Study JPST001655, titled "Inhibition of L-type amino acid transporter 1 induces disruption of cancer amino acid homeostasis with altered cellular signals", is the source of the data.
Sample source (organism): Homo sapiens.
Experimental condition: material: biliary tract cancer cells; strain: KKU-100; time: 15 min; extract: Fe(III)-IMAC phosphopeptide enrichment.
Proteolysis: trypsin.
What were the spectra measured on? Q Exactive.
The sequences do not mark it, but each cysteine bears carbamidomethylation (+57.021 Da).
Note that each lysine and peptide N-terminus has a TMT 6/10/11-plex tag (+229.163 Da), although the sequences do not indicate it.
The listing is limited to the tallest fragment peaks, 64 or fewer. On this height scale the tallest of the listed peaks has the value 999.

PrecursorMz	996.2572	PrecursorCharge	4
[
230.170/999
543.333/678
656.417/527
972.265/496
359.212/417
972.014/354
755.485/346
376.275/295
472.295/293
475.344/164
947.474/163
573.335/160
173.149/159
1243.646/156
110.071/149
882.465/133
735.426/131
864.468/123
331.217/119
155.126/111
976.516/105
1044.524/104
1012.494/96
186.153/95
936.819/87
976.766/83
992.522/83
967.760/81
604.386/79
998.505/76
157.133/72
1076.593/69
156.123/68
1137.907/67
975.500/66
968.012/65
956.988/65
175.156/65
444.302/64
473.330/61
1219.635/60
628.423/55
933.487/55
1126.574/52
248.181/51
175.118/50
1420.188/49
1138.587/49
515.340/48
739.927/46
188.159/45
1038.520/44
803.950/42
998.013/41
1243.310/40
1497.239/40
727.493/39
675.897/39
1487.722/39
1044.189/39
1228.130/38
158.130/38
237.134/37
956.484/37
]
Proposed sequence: EIAIVHS[Phospho]DAEKEQEEEEQKQEMEVK
Estimated probability: 99%
Other candidates: none close
Chemical formula: C156[13C]16H282N37[15N]4O61PS; Calculated monoisotopic mass: 3981.0101 Da; Error: -2.6 ppm; Matched intensity: 57%; Bonds covered: 13 of 24; Protein: Pinin (PNN, Q9H307); Precursor neutral mass: 3981.000 Da; Residues whose order the peaks leave open: H6-D8, A9-E16, E17-K19
Peak identities: 376.28 -> y1, 475.34 -> y2, 604.39 -> y3, 735.43 -> y4, 864.47 -> y5, 992.52 -> y6, 803.95 -> y9^2, 936.82 -> y17^3, 359.21 -> b1, 472.30 -> b2, 543.33 -> b3, 656.42 -> b4, 755.49 -> b5, 975.50 -> y6-NH3, 1076.59 -> b8-H3PO4, 331.22 -> a1, 444.30 -> a2, 515.34 -> a3, 628.42 -> a4, 727.49 -> a5, 237.13 -> int(VH), 110.07 -> H immonium, 230.17 -> cleaved tag